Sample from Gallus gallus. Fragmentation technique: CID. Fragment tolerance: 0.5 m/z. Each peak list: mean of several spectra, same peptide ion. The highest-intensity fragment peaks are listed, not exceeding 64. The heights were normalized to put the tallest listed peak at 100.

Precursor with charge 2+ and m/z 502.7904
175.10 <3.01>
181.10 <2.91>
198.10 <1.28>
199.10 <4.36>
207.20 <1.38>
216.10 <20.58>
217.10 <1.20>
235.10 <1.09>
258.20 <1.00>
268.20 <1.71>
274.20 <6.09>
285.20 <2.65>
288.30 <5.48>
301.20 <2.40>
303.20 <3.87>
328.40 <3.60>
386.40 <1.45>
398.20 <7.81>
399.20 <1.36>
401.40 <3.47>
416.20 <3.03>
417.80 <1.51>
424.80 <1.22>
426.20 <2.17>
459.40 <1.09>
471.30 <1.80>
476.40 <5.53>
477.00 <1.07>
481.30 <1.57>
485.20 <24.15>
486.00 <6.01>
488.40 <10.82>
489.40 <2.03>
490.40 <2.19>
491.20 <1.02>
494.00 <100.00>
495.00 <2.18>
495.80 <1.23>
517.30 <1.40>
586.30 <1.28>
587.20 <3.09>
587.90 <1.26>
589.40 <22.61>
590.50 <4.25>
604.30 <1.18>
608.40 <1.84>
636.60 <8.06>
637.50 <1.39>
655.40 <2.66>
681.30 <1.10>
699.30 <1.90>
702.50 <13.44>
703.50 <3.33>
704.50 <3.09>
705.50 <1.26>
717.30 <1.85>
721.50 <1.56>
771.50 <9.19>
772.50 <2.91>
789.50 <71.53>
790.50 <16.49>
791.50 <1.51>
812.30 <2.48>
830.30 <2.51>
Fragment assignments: y1 175.10; b2-17 199.10; b2 216.10; b3-18 285.20; y2 288.30; b3 303.20; b4-18 398.20; y3 401.40; b4 416.20; y4 488.40; p-18^2 494.00; y5 589.40; y5 M+1 590.50; y6 702.50; y6 M+1 703.50; y7-18 771.50; y7 789.50; y7 M+1 790.50
Interpretation: SQSLTSIIR [almost certain]
PTMs: none; Calculated monoisotopic mass: 1003.5662 Da; Order not fixed by the main ion series: S1-Q2